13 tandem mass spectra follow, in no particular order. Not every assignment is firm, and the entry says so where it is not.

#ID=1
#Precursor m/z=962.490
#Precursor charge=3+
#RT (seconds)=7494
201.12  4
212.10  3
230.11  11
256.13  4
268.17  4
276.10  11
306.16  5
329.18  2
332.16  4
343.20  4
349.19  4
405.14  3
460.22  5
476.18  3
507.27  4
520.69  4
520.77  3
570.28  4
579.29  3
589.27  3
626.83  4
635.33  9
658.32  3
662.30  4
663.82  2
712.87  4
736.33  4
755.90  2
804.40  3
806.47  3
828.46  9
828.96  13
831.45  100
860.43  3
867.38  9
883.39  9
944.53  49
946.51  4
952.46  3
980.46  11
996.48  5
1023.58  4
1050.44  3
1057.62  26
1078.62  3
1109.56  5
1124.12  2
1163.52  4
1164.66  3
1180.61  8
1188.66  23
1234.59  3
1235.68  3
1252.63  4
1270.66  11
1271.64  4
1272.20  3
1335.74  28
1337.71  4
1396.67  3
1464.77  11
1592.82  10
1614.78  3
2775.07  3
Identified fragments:
y4: 507.27
y6: 635.33
y8: 831.45
y9: 944.53
y10: 1057.62
y11: 1188.66
y12: 1335.74
y13: 1464.77
y14: 1592.82
b8: 736.33
y24-NH3 2+: 1271.64
b7-NH3: 662.30
Proposed peptides:
1) [Acetyl]-INGGSHAGNKLAMQEFMILPVGAANFR: 90%
Modifications: acetylation on the N-terminus
Molecular formula: C127H201N37O36S2
Explained intensity: 54%
Bonds covered: 10 of 26
Observed mass: 2884.448 Da

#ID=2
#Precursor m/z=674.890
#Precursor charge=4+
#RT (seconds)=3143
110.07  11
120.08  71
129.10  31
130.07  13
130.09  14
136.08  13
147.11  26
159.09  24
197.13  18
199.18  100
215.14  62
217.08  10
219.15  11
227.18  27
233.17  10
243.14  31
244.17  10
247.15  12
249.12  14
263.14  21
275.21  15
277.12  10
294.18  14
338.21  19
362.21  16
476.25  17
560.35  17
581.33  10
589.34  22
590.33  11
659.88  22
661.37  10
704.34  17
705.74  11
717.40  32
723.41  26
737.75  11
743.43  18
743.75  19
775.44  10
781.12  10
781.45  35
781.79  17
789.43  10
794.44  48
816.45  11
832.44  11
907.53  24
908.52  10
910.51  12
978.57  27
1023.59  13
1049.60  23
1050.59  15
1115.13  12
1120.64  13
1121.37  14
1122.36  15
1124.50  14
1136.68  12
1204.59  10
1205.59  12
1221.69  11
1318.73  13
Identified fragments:
y1: 147.11
y2: 275.21
y5: 560.35
y6: 723.41
y6 2+: 362.21
y7: 794.44
y8: 907.53
y9: 978.57
y10: 1049.60
y11: 1120.64
y12: 1221.69
y13: 1318.73
y13 2+: 659.88
y1-H2O: 129.10
y1-NH3: 130.09
Y immonium: 136.08
Proposed peptides:
1) [Acetyl]-ITGLNVLRIINEPTAAAIAYGLDKK: 90%
Modifications: acetylation on the N-terminus
Molecular formula: C122H206N32O36
Explained intensity: 27%
Bonds covered: 11 of 24
Observed mass: 2695.531 Da

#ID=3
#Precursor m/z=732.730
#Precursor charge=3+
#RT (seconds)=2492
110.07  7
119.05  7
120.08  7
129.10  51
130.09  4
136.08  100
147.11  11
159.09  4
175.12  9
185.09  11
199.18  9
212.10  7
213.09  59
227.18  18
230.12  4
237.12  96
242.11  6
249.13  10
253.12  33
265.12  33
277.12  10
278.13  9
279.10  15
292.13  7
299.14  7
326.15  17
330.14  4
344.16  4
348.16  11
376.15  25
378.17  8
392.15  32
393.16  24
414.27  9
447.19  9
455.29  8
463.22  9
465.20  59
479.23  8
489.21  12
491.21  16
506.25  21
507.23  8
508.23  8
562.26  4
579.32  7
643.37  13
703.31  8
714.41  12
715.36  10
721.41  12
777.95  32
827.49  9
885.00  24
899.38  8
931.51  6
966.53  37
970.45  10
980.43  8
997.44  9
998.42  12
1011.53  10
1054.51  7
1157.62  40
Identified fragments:
y1: 147.11
y10: 1157.62
y10 2+: 579.32
y11 2+: 643.37
y13 2+: 721.41
y14 2+: 777.95
y15 2+: 827.49
y16 2+: 885.00
y17 2+: 966.53
b2: 265.12
y1-H2O: 129.10
y1-NH3: 130.09
a2: 237.12
int. YDV: 378.17
Y immonium: 136.08
Proposed peptides:
1) TYYDVLGVKPNATQEELKK: 90%
Modifications: none
Molecular formula: C99H158N24O32
Explained intensity: 43%
Bonds covered: 8 of 18
Observed mass: 2195.168 Da

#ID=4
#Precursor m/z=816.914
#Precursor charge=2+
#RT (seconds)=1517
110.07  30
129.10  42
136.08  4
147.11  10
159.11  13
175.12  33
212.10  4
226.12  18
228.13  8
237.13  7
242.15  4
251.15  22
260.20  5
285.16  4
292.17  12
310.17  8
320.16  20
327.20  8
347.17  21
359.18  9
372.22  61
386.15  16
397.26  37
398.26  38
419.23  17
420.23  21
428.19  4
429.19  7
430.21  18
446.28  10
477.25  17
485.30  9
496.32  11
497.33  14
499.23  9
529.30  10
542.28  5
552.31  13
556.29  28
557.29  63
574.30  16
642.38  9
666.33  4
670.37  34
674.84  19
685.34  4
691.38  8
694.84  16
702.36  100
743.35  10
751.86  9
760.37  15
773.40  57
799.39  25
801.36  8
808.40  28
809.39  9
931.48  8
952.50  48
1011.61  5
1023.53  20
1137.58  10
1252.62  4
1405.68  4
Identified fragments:
y1: 175.12
y3: 347.17
y5: 574.30
y6: 702.36
y8: 952.50
y9: 1023.53
y10: 1137.58
y12 2+: 674.84
y13: 1405.68
y14 2+: 760.37
b2: 228.13
b3: 285.16
b9: 931.48
y5-H2O: 556.29
y6-NH3: 685.34
y12-NH3 2+: 666.33
y13-NH3 2+: 694.84
y14-NH3 2+: 751.86
b8-NH3: 801.36
precursor-NH3 2+: 808.40
H immonium: 110.07
Proposed peptides:
1) INGPNNAHIQQVGDR: 99%
Modifications: none
Molecular formula: C67H109N25O23
Explained intensity: 37%
Bonds covered: 10 of 14
Observed mass: 1631.813 Da

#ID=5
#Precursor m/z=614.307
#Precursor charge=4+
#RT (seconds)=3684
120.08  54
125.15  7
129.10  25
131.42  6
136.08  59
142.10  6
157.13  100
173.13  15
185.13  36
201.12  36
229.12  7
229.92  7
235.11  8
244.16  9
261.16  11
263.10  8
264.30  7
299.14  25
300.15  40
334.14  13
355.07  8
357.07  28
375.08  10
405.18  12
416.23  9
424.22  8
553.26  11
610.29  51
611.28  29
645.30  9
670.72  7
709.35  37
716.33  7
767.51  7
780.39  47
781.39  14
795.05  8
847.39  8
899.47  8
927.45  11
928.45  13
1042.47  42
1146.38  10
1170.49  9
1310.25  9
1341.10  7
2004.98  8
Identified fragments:
y2: 261.16
y3: 424.22
y4: 553.26
y5: 610.29
y6: 709.35
y7: 780.39
y8: 927.45
y9: 1042.47
y1-H2O: 129.10
int. ALD: 300.15
int. DFA: 334.14
F immonium: 120.08
Y immonium: 136.08
y8 isotope: 928.45
Proposed peptides:
1) DASVEEEGVRRALDFAVGEYNK: 90%
Modifications: none
Molecular formula: C105H164N30O38
Explained intensity: 46%
Bonds covered: 8 of 21
Observed mass: 2453.199 Da

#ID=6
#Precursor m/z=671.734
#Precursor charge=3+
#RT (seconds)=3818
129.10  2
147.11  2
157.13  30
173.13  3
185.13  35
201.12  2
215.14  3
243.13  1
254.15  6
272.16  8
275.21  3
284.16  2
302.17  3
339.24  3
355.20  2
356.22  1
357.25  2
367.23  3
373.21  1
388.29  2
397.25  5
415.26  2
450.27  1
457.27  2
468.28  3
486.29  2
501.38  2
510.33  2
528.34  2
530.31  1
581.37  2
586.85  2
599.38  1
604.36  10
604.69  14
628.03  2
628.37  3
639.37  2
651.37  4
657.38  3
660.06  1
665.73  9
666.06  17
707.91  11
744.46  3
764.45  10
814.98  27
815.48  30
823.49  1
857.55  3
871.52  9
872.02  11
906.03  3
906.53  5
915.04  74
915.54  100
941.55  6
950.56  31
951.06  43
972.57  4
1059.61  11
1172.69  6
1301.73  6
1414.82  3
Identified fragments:
y1: 147.11
y2: 275.21
y3: 388.29
y4: 501.38
y6: 744.46
y7: 857.55
y8: 972.57
y9: 1059.61
y9 2+: 530.31
y10: 1172.69
y10 2+: 586.85
y11: 1301.73
y11 2+: 651.37
y12: 1414.82
y12 2+: 707.91
y13 2+: 764.45
y14 2+: 814.98
y15 2+: 871.52
y16 2+: 915.04
y17 2+: 950.56
b2: 185.13
b3: 272.16
b5: 486.29
b6: 599.38
y1-H2O: 129.10
y16-H2O 2+: 906.03
y17-H2O 2+: 941.55
b3-H2O: 254.15
b4-H2O: 367.23
b5-H2O: 468.28
b6-H2O: 581.37
b8-H2O: 823.49
a2: 157.13
precursor-H2O 3+: 665.73
precursor-NH3 3+: 666.06
int. SL-CO: 173.13
int. SL: 201.12
int. LT: 215.14
int. LE: 243.13
int. SLT-H2O: 284.16
int. SLT: 302.17
int. LLE: 356.22
int. ASLT: 373.21
int. SLTL: 415.26
int. TLLE: 457.27
y14 2+ isotope: 815.48
y15 2+ isotope: 872.02
y16-H2O 2+ isotope: 906.53
y16 2+ isotope: 915.54
y17 2+ isotope: 951.06
Proposed peptides:
1) IASLTLLEISDLNELLKK: 99%
Modifications: none
Molecular formula: C91H161N21O29
Explained intensity: 92%
Bonds covered: 16 of 17
Observed mass: 2012.180 Da

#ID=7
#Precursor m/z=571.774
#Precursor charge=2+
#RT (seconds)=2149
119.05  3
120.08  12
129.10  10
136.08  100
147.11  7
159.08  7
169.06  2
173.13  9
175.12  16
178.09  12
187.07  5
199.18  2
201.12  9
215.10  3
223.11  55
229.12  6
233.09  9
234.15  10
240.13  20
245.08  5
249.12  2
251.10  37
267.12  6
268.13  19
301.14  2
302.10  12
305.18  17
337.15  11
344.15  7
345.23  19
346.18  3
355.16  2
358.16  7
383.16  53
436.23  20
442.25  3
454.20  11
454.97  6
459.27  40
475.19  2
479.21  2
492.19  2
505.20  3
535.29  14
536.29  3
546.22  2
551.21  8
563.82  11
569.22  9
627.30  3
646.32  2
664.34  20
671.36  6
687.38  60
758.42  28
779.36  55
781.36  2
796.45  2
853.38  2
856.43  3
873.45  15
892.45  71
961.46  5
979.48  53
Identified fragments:
y1: 147.11
y2: 234.15
y3: 305.18
y4: 436.23
y5: 535.29
y6: 664.34
y7: 779.36
y8: 892.45
y9: 979.48
b2: 251.10
b4: 479.21
y1-H2O: 129.10
y6-H2O: 646.32
y9-H2O: 961.46
b2-H2O: 233.09
b3-H2O: 346.18
a2: 223.11
int. AS: 159.08
int. SL-CO: 173.13
int. SL: 201.12
int. LD: 229.12
int. DE: 245.08
int. DEV: 344.15
int. LDE: 358.16
int. DEVM: 475.19
Y immonium: 136.08
Proposed peptides:
1) YSLDEVMASK: 99%
Modifications: none
Molecular formula: C49H79N11O18S
Explained intensity: 56%
Bonds covered: 9 of 9
Observed mass: 1141.533 Da

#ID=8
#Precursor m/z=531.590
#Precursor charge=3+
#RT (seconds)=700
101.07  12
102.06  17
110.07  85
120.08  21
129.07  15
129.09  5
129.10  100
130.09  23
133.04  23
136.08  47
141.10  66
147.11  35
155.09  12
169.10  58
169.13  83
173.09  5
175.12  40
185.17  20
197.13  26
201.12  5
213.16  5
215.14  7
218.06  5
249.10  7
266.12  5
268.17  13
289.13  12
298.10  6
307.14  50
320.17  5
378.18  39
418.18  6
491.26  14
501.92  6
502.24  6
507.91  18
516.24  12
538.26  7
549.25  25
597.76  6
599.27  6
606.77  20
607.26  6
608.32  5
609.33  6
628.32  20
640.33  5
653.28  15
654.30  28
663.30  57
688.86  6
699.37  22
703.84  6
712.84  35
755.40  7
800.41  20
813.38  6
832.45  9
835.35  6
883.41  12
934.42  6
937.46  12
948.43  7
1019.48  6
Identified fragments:
y1: 147.11
y2: 307.14
y3: 378.18
y4: 491.26
y5: 628.32
y6: 699.37
y7: 800.41
y8: 937.46
y9 2+: 549.25
y10 2+: 606.77
y11 2+: 663.30
y12 2+: 712.84
y13 3+: 507.91
b2: 169.10
b3: 268.17
y1-H2O: 129.10
y1-NH3: 130.09
y2-H2O: 289.13
y10-H2O 2+: 597.76
y11-H2O 2+: 654.30
y12-H2O 2+: 703.84
a2: 141.10
int. PV-CO: 169.13
int. TA: 173.09
int. VL-CO: 185.17
int. PV: 197.13
int. VL: 213.16
int. C[Carbamidomethyl]H: 298.10
H immonium: 110.07
C(cam) immonium: 133.04
Proposed peptides:
1) APVLDC[Carbamidomethyl]HTAHIAC[Carbamidomethyl]K: 90%
Modifications: carbamidomethylation on C6 and carbamidomethylation on C13
Molecular formula: C67H109N21O20S2
Explained intensity: 73%
Bonds covered: 13 of 13
Observed mass: 1591.748 Da

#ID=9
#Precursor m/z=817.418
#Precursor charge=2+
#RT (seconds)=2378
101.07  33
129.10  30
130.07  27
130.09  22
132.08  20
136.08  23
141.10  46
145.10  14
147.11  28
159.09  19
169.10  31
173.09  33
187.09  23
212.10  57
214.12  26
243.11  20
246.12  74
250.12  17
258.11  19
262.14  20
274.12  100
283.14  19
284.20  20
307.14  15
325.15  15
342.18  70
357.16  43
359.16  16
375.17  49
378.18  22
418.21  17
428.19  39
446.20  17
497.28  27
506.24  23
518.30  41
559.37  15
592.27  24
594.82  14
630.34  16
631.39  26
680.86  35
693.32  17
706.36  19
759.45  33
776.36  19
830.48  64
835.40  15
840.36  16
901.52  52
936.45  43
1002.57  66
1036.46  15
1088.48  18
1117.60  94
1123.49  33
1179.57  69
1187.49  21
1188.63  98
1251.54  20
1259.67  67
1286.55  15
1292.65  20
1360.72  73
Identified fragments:
y1: 147.11
y4: 518.30
y5: 631.39
y6: 759.45
y7: 830.48
y8: 901.52
y9: 1002.57
y10: 1117.60
y11: 1188.63
y11 2+: 594.82
y12: 1259.67
y12 2+: 630.34
y13: 1360.72
y13 2+: 680.86
b2: 274.12
b3: 375.17
b4: 446.20
y1-H2O: 129.10
y1-NH3: 130.09
b3-H2O: 357.16
b4-H2O: 428.19
a2: 246.12
a4: 418.21
int. TA-CO: 145.10
int. TA: 173.09
int. AAD: 258.11
int. TAAD: 359.16
Q immonium: 101.07
W immonium: 159.09
Proposed peptides:
1) SWTAADTAAQISQRK: 99%
Modifications: none
Molecular formula: C69H112N22O24
Explained intensity: 58%
Bonds covered: 11 of 14
Observed mass: 1632.821 Da

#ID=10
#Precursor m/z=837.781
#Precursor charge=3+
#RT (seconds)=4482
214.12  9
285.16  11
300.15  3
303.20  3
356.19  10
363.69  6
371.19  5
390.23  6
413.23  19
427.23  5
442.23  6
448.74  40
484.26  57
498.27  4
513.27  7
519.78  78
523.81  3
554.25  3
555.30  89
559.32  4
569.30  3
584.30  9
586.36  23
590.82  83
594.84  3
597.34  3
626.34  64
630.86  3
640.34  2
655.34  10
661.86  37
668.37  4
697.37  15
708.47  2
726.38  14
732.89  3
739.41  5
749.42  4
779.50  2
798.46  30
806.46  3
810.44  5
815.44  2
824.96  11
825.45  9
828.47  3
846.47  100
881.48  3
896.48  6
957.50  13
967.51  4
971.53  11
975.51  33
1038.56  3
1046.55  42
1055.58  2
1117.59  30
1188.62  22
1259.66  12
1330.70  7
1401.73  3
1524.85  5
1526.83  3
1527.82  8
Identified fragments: nothing assigned
Proposed peptides:
1) [Acetyl]-RVHEGAAAAAAAAAAAAAAAAAGLGLGPGL: 60%
2) something unlisted: 40%
Observed mass: 2510.321 Da

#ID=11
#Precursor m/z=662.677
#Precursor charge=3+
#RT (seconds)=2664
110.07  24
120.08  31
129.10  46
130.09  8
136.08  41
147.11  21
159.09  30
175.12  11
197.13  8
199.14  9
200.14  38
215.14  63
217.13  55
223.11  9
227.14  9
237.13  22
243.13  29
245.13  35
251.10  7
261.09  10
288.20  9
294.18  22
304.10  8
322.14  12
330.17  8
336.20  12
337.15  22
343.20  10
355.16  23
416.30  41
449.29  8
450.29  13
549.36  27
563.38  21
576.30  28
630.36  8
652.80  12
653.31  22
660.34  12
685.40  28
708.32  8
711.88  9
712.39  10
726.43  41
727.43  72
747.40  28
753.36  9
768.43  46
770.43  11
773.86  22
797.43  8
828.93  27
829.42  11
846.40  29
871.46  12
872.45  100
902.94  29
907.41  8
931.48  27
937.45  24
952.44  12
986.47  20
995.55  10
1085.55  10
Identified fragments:
y1: 147.11
y5: 576.30
y8: 931.48
y11 2+: 630.36
y12 2+: 711.88
y13 2+: 747.40
y14 2+: 828.93
y15 2+: 872.45
b2: 243.13
b3: 330.17
y1-H2O: 129.10
y1-NH3: 130.09
a2: 215.14
int. SYA: 322.14
Y immonium: 136.08
y12 2+ isotope: 712.39
Proposed peptides:
1) LESYAYSLKNQIGDKEK: 99%
Modifications: none
Molecular formula: C88H140N22O30
Explained intensity: 32%
Bonds covered: 8 of 16
Observed mass: 1985.009 Da

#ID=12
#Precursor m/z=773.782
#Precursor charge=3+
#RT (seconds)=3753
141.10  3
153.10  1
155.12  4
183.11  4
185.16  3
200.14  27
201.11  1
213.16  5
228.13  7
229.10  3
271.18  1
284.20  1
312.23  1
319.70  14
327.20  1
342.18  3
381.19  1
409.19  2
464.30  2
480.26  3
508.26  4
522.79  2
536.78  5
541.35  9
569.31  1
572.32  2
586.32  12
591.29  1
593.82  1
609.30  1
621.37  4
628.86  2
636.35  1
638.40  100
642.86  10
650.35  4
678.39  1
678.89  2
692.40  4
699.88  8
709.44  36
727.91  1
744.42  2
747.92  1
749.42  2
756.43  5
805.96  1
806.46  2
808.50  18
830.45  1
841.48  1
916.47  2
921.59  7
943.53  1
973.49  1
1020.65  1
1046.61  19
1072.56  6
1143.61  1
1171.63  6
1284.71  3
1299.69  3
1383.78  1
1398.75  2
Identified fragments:
y5: 541.35
y5 2+: 271.18
y6: 638.40
y6 2+: 319.70
y7: 709.44
y8: 808.50
y9: 921.59
y10: 1020.65
y20 2+: 1046.61
b2: 228.13
b5: 569.31
b10: 1143.61
b12: 1299.69
b12 2+: 650.35
b13: 1398.75
b13 2+: 699.88
b14 2+: 756.43
b15 2+: 805.96
b16 2+: 841.48
y6-NH3: 621.37
b14-NH3 2+: 747.92
a2: 200.14
int. VL-CO: 185.16
int. PM-CO: 201.11
int. VL: 213.16
int. PM: 229.10
int. LVA: 284.20
int. VVL: 312.23
int. IPM: 342.18
int. PPLR: 464.30
int. PMLFVR: 744.42
b15 2+ isotope: 806.46
Proposed peptides:
1) NIPMLFVRGDGVVLVAPPLRVG: 90%
Modifications: none
Molecular formula: C107H179N29O26S
Explained intensity: 76%
Bonds covered: 9 of 21
Observed mass: 2318.324 Da

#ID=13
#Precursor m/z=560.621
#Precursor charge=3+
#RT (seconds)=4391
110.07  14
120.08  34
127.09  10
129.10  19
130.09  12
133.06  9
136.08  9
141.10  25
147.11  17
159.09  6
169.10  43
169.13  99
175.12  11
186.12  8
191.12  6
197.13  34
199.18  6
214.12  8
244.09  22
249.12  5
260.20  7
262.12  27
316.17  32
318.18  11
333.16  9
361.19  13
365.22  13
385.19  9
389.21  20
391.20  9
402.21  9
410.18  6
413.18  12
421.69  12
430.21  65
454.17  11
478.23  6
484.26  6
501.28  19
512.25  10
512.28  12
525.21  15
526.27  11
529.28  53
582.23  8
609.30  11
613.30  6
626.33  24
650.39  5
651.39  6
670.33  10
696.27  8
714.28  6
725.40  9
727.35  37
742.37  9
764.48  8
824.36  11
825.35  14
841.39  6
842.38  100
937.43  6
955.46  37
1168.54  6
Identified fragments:
y1: 147.11
y3: 318.18
y4: 389.21
y5: 526.27
y6: 613.30
y7: 670.33
y8: 727.35
y9: 842.38
y9 2+: 421.69
y10: 955.46
y10 2+: 478.23
y15 2+: 742.37
b2: 197.13
b4: 365.22
b5: 512.28
b6: 626.33
b7: 725.40
y1-H2O: 129.10
y1-NH3: 130.09
y9-H2O: 824.36
y9-NH3: 825.35
y9-NH3 2+: 413.18
b6-NH3: 609.30
a2: 169.13
int. PA-CO: 141.10
int. PA: 169.10
int. NV-CO: 186.12
int. NV: 214.12
int. FN: 262.12
int. PAF: 316.17
int. AFN: 333.16
int. FNV: 361.19
int. PAFN: 430.21
int. PAFNV: 529.28
H immonium: 110.07
F immonium: 120.08
Proposed peptides:
1) PVPAFNVIN[Deamidated]GGSHAGNK: 99%
Modifications: deamidation on N9
Molecular formula: C74H114N22O23
Explained intensity: 78%
Bonds covered: 13 of 16
Observed mass: 1678.841 Da

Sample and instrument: The sample analysed here came from Homo sapiens. MS/MS fragmentation: HCD.